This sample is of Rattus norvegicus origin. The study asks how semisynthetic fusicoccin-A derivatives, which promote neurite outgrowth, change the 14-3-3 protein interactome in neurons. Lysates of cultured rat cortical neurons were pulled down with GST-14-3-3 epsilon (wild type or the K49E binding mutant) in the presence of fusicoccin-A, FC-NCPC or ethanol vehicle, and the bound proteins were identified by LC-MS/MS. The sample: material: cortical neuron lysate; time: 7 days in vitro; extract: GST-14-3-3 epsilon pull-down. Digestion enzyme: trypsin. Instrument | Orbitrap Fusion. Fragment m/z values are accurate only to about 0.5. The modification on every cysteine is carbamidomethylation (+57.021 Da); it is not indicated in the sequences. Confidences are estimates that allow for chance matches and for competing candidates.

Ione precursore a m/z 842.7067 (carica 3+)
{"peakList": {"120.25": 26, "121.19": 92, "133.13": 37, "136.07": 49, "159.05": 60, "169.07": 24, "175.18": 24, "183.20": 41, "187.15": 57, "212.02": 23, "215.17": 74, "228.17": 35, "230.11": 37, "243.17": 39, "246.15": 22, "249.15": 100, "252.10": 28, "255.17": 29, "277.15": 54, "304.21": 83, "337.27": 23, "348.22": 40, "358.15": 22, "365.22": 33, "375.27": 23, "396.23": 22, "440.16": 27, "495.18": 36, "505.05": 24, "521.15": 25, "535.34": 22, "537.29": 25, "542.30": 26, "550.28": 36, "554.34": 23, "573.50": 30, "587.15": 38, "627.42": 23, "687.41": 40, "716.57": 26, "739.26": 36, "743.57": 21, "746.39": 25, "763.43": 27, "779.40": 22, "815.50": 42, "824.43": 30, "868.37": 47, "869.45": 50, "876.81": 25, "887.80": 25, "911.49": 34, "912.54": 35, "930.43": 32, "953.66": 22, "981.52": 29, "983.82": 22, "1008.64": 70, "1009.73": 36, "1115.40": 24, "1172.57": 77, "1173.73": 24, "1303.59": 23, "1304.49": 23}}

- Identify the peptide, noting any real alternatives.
    ELPPGIGDMAELMGGQDQHMDER	very high

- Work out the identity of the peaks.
  y1 175.18, a2 215.17, b2 243.17, y2 304.21, y4 550.28, y5 687.41, b8 779.40, y6 815.50, b18-H2O^2+ 911.49, y7 930.43, b10 981.52, y9 1115.40, y10 1172.57, y10 isotope 1173.73, y11 1303.59, y11 isotope 1304.49

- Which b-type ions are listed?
  b2, b8 and b10.

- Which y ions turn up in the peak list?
  y1, y2, y4, y5, y6, y7, y9, y10 and y11.